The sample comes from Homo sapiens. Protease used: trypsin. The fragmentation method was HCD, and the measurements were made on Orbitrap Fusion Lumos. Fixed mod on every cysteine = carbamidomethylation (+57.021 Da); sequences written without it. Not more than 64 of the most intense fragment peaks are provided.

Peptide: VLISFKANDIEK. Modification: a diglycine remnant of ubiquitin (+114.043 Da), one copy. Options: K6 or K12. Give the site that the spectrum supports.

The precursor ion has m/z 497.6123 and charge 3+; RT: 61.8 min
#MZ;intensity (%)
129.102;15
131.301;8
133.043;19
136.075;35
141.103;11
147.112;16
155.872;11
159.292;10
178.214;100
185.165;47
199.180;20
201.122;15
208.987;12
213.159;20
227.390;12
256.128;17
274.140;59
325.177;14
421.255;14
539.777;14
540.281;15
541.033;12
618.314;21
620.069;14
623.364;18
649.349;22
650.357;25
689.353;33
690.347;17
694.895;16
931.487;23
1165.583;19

Judged by y1 at 147.112 and y6 at 689.353, the fit is to K6 and not to K12. The modification resides on K6; written in full, VLISFK[+114.0429]ANDIEK.

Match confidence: 0.99
Explained peaks: 129.10: y1-H2O | 147.11: y1 | 185.17: a2 | 213.16: b2 | 539.78: y8²⁺ | 540.28: y8²⁺ 13C | 618.31: y5 | 689.35: y6 | 931.49: y7 | 1165.58: y9